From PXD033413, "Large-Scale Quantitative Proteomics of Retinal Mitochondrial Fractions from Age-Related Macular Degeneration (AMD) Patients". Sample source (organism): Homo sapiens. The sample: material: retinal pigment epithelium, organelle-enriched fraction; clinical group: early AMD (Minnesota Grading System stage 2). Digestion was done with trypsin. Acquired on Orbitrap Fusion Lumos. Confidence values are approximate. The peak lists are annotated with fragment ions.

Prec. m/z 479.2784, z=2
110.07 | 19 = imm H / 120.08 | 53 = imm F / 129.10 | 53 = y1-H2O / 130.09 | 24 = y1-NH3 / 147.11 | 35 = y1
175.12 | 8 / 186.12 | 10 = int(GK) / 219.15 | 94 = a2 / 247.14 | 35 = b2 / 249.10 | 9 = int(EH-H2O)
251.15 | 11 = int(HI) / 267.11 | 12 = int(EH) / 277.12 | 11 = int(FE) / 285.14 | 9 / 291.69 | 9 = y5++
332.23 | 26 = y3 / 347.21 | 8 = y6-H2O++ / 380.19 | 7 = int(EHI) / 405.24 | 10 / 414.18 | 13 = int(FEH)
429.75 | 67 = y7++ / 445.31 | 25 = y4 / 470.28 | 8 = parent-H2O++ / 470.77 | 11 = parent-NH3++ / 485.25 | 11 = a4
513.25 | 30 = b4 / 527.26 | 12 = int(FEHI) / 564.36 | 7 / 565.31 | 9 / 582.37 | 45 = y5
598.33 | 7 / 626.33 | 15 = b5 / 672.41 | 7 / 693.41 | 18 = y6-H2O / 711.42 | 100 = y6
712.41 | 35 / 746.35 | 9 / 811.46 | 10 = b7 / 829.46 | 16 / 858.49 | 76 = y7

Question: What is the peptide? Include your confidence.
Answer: VFEHIGKK (prob. 99%)

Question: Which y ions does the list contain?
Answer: y1, y3, y4, y5, y6 and y7.

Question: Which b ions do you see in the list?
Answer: b2, b4, b5 and b7.

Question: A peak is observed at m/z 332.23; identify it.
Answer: The m/z 332.23 peak is y3, meaning the last 3 residues (GKK), charge 1+.

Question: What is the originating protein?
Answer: Catalase (CAT, P04040), residues 99 to 106.